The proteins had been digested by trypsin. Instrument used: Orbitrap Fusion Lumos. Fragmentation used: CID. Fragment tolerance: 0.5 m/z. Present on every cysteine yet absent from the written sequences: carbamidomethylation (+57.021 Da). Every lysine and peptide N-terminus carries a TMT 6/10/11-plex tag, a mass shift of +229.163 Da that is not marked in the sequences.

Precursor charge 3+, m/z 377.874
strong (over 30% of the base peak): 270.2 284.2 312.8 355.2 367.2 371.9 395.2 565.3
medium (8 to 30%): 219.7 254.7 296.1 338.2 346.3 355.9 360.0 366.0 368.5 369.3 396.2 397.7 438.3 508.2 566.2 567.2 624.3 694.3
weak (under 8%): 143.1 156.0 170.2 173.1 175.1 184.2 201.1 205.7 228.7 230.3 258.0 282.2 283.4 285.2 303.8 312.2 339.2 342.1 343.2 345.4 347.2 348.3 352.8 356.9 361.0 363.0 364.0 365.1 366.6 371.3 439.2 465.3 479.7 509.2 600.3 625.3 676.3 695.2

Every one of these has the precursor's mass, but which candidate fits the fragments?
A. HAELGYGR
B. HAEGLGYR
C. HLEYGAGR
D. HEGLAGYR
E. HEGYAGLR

Choice B, HAEGLGYR. b and y ions with a match: 13 for A, 19 for B, 5 for C, 8 for D and 6 for E.

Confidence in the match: 99%
Marked peaks: 175.1 (y1); 219.7 (b2 2+); 254.7 (y4 2+); 284.2 (b3 2+); 312.8 (b4 2+); 338.2 (y2); 367.2 (b1); 369.3 (b5 2+); 371.9 (p-H2O 3+); 395.2 (y3); 396.2 (y3 13C); 397.7 (b6 2+); 438.3 (b2); 439.2 (b2 13C); 508.2 (y4); 509.2 (y4 13C); 565.3 (y5); 566.2 (y5 13C); 624.3 (b4); 625.3 (b4 13C); 694.3 (y6); 695.2 (y6 13C)